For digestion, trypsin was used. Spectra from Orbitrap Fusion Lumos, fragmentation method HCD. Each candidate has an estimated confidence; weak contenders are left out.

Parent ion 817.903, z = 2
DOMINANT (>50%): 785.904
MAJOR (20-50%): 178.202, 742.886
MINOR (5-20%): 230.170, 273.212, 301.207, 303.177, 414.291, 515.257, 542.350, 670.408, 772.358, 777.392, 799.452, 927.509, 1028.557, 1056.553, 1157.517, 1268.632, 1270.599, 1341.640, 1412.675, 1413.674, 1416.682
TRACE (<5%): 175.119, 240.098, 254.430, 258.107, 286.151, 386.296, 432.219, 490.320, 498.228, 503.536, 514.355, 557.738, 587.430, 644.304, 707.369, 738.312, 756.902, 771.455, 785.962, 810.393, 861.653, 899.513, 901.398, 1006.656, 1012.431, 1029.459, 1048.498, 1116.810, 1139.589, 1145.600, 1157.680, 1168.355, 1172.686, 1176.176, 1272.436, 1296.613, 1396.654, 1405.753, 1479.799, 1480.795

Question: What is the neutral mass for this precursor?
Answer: Computed: 1633.791 Da. Method: (m/z − 1.00728) × 2.

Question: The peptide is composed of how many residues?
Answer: Its length is 11 residues.

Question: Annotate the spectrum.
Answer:
* 175.119 = y1+
* 303.177 = y2+
* 432.219 = y3+
* 301.207 = b1+
* 414.291 = b2+
* 542.350 = b3+
* 670.408 = b4+
* 799.452 = b5+
* 927.509 = b6+
* 1056.553 = b7+
* 286.151 = y2-NH3+
* 515.257 = y4-CH4SO+
* 644.304 = y5-CH4SO+
* 772.358 = y6-CH4SO+
* 901.398 = y7-CH4SO+
* 1029.459 = y8-CH4SO+
* 1157.517 = y9-CH4SO+
* 1270.599 = y10-CH4SO+
* 1139.589 = b8-CH4SO+
* 1268.632 = b9-CH4SO+
* 273.212 = a1+
* 386.296 = a2+
* 514.355 = a3+
* 771.455 = a5+
* 899.513 = a6+
* 1028.557 = a7+
* 785.904 = precursor-CH4SO++
* 230.170 = whole tag

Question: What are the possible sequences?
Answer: (tmt)-ALQQEQEM(ox)EQR (0.99)

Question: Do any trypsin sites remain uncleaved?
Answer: No, none.